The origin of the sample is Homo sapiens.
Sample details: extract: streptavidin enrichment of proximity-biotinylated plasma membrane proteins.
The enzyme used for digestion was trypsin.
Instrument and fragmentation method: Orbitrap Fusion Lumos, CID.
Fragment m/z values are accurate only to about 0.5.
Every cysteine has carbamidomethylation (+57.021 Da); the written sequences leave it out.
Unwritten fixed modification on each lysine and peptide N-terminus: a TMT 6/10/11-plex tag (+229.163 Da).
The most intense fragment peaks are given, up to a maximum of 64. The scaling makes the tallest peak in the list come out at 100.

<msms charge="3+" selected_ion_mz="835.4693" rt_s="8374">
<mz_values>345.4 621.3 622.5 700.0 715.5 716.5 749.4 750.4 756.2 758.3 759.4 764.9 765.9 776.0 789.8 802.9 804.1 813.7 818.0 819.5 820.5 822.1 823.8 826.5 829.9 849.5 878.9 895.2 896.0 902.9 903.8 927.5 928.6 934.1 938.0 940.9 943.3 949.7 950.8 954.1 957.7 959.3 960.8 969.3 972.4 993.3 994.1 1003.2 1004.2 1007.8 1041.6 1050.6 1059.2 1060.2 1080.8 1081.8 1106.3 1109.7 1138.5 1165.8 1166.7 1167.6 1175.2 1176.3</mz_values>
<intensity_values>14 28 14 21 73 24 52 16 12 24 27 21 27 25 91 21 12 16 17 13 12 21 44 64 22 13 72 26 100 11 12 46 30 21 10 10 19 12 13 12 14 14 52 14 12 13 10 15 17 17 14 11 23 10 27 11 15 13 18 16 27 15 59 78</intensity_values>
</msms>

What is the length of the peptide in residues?
17 residues long.

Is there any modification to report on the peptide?
The answer is no.

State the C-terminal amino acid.
R = arginine.

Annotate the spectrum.
715.5 (y6), 927.5 (y8 +PD), 700.0 (y10²⁺ +NK), 878.9 (y13²⁺ +PFI), 1080.8 (y16²⁺ +FEQ), 621.3 (b3 +DFE), 749.4 (b4 +Q), 789.8 (b9²⁺), 1059.2 (b14²⁺), 1165.8 (b16²⁺ +VN), 716.5 (y6 isotope), 750.4 (b4 isotope), 928.6 (y8 isotope)

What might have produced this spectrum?
- DFEQPFINKPDTLLVNR, firm

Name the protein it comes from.
Vascular endothelial growth factor receptor 3 (FLT4, P35916), residues 134 to 150.

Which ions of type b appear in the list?
b3, b4, b9, b14 and b16.

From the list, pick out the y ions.
y6, y8, y10, y13 and y16.